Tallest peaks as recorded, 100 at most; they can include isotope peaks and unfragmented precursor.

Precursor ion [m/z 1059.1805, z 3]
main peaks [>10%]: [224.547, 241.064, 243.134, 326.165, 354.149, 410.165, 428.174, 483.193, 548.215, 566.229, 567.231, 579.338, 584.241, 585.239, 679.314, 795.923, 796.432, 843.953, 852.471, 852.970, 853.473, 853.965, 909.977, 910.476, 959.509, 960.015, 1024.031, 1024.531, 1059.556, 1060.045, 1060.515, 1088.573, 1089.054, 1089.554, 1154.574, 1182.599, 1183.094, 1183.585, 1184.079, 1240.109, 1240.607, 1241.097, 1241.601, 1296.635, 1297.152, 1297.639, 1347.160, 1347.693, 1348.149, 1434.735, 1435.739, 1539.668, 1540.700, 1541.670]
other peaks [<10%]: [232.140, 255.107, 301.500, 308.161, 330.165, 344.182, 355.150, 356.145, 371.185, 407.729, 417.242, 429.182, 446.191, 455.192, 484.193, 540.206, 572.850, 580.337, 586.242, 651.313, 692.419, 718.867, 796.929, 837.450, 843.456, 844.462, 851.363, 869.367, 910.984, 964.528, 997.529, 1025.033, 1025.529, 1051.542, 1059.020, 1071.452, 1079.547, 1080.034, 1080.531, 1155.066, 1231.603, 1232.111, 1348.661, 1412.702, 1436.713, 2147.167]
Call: C[+39.9949]PLETLDGMEEVDIRPGTQSGQSIPLHGR (75%)
Labelled peaks:
y2 232.140
y5 579.338
y6 692.419
y9 964.528
y10 1051.542
y14 1434.735
y15^2 795.923
y16^2 852.471
y17^2 909.977
y18^2 959.509
y19^2 1024.031
y20^2 1088.573
y22^2 1182.599
y23^2 1240.109
y24^2 1296.635
y25^2 1347.160
b2 241.064
b3 354.149
b4 483.193
b5 584.241
b8 869.367
y16-H2O^2 843.456
y16-NH3^2 843.953
y20-H2O^2 1079.547
y20-NH3^2 1080.034
y23-NH3^2 1231.603
b5-H2O 566.229
b6-H2O 679.314
b8-H2O 851.363
a4 455.192
int. LE 243.134
int. TLD 330.165
int. LET 344.182
b3 13C 355.150
b4 13C 484.193
b5-H2O 13C 567.231
y5 13C 580.337
b5 13C 585.239
b5 13C2 586.242
y16-NH3^2 13C 844.462
y16^2 13C 852.970
y16^2 13C2 853.473
y17^2 13C 910.476
y17^2 13C2 910.984
y18^2 13C 960.015
y19^2 13C 1024.531
y19^2 13C2 1025.033
y19^2 13C3 1025.529
y20-NH3^2 13C 1080.531
y22^2 13C 1183.094
y23-NH3^2 13C 1232.111
y23^2 13C 1240.607
y14 13C 1435.739

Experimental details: Sampled organism(s): Streptomyces peucetius subsp. caesius. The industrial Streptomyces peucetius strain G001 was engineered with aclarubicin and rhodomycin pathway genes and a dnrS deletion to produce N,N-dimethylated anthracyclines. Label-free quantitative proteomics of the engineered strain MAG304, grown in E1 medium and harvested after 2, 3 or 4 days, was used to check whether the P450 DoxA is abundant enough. Proteins were proteolysed with trypsin. The spectra come from Q Exactive HF, and fragmentation was by HCD.